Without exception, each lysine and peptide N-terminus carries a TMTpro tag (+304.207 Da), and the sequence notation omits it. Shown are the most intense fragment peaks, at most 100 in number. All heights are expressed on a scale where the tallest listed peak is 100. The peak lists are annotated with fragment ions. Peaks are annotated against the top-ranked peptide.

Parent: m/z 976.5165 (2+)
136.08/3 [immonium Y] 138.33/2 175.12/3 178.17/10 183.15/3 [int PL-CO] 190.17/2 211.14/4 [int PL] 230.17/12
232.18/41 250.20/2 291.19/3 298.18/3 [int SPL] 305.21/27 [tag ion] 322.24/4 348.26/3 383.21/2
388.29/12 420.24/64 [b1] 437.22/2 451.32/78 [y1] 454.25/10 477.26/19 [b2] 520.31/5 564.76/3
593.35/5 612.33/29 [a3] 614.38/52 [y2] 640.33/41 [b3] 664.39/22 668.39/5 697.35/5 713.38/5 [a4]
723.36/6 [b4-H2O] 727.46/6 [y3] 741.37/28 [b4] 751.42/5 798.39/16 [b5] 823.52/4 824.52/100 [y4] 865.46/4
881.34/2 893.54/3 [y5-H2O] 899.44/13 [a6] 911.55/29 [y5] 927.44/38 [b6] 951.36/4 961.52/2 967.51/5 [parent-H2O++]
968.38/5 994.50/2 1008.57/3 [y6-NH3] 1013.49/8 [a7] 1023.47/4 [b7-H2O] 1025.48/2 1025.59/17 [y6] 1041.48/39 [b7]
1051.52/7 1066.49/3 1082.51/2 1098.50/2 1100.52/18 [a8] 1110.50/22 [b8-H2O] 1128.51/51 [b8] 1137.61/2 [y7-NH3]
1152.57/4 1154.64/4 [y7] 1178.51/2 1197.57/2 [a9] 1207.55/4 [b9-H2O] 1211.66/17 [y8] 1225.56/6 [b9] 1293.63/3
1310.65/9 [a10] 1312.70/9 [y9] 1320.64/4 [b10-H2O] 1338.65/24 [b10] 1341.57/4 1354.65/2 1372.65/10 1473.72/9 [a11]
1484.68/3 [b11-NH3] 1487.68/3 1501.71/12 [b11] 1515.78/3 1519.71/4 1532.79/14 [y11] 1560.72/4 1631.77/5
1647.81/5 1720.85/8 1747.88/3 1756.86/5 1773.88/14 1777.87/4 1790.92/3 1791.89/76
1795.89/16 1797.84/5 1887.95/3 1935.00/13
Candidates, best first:
* DGYTGENSPLYK (confident, 99%)
Monoisotopic mass: 1951.0184 Da | Backbone bonds with an ion: 11 of 11 | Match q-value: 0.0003

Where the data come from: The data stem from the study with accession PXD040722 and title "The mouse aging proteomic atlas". Sample source (organism): Mus musculus. Conditions of this sample: strain: C57BL/6J; genotype: wild type; mixed in run: ages 6, 15, 24 and 30 months. Proteins were cut into peptides with trypsin. Which instrument? Orbitrap Fusion Lumos.